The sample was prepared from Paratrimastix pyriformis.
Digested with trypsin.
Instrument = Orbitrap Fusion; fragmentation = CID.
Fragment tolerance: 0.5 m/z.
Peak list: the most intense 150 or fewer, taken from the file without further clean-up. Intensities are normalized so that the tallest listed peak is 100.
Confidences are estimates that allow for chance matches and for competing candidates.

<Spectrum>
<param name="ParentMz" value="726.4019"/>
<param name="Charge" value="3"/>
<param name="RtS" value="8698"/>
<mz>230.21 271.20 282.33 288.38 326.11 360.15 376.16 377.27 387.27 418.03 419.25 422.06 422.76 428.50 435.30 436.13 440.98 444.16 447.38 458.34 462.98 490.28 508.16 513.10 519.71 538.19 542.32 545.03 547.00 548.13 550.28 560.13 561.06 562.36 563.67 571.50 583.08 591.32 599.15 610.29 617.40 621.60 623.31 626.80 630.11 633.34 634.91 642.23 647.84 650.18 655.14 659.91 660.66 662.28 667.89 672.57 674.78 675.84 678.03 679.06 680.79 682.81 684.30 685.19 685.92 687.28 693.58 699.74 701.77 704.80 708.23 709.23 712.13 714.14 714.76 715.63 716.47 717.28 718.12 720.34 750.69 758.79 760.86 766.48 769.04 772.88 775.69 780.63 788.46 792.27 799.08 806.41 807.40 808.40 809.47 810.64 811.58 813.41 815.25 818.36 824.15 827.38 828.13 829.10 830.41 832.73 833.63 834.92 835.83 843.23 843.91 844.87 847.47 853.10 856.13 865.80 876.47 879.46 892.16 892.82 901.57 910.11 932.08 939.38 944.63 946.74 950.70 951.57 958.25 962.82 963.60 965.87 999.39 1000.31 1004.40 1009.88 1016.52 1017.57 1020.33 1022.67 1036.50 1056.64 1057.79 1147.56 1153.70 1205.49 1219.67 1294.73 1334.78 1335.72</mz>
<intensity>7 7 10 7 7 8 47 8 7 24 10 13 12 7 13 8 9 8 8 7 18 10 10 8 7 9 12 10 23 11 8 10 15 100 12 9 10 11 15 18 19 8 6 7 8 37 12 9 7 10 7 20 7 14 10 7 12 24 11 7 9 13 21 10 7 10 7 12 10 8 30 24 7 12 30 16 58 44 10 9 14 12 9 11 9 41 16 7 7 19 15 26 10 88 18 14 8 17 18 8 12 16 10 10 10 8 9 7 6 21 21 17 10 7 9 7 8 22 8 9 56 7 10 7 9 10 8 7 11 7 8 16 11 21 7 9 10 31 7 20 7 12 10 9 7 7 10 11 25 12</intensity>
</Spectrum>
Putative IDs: {"[TMT6plex]-DIIIEQDYDPLAWK[TMT6plex]": "99%"}
Mods: a TMT 6/10/11-plex tag on the N-terminus and a TMT 6/10/11-plex tag on K14 | Formula: C96[13C]8H159N19[15N]2O29 | Precursor error: +0.8 ppm | Explained intensity: 26% | Protein: Uncharacterized protein (PAPYR_3120, A0ABQ8USJ9) | Location: 192-205 | Species: Paratrimastix pyriformis | Observed mass: 2176.184 Da
Peaks accounted for: 376.16 -> y1 | 377.27 -> y1 M+1 | 458.34 -> b2 | 562.36 -> y2 | 633.34 -> y3 | 667.89 -> b9^2+ | 682.81 -> y9^2+ | 684.30 -> b4 | 685.19 -> b4 M+1 | 716.47 -> b10^2+ | 772.88 -> b11^2+ | 808.40 -> b12^2+ | 813.41 -> b5 | 901.57 -> b13^2+ | 1056.64 -> b7 | 1057.79 -> b7 M+1 | 1219.67 -> b8